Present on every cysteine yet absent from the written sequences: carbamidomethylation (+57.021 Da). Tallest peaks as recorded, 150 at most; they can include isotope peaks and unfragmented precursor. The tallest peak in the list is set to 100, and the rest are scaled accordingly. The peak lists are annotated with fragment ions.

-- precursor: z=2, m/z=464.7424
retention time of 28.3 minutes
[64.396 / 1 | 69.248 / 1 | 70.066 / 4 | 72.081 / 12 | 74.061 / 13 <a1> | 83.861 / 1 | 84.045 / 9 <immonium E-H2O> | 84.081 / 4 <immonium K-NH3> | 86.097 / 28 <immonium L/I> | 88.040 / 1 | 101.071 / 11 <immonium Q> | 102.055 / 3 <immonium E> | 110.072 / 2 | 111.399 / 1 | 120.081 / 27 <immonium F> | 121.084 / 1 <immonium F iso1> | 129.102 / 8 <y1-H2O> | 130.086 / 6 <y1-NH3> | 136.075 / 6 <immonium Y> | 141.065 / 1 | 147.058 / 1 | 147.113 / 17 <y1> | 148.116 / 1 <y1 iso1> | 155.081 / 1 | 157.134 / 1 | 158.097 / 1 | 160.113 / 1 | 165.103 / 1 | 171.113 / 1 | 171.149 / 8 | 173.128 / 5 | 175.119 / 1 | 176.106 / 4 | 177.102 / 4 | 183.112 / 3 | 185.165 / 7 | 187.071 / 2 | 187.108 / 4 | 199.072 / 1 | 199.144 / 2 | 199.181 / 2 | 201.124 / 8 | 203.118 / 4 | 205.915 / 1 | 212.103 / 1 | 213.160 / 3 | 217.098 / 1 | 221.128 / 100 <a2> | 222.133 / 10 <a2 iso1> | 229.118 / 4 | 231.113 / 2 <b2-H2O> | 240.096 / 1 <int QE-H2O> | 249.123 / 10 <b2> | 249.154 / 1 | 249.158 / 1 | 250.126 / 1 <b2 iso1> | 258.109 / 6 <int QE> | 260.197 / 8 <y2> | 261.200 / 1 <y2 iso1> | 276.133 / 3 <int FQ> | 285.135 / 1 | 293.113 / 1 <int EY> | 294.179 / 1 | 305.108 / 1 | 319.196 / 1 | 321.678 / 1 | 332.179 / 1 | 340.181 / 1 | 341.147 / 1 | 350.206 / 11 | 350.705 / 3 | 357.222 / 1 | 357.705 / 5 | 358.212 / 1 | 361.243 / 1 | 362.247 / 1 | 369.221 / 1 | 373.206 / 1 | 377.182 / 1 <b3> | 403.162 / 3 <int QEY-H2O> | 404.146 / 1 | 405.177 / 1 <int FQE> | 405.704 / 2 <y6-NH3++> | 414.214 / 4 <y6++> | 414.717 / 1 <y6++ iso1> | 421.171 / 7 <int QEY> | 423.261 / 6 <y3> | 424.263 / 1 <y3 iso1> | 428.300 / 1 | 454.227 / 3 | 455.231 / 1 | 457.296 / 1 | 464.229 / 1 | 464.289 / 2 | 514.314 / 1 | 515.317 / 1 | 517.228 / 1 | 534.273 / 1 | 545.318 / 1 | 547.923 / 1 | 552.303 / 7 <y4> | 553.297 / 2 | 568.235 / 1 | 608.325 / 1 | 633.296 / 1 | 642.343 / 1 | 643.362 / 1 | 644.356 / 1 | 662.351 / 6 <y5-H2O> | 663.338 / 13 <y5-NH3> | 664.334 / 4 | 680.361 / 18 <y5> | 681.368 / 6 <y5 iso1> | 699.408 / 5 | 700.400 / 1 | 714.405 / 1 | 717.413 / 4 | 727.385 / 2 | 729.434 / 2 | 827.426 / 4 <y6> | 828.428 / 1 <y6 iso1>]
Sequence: TFQEYLK
Probability: 99%
Calculated monoisotopic mass: 927.4702 Da
Precursor mass error: +0.1 ppm
Cleavages seen: 6 of 6
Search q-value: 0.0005
Observed mass: 927.470 Da
Termini: one end was not made by the enzyme
Stretches of unproven order: none

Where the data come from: Organism of origin: Psylliodes chrysocephalus. Recorded for this sample: material: whole body, adult females (pool of 4). The sample was digested using trypsin. Instrument = Q Exactive; fragmentation = HCD.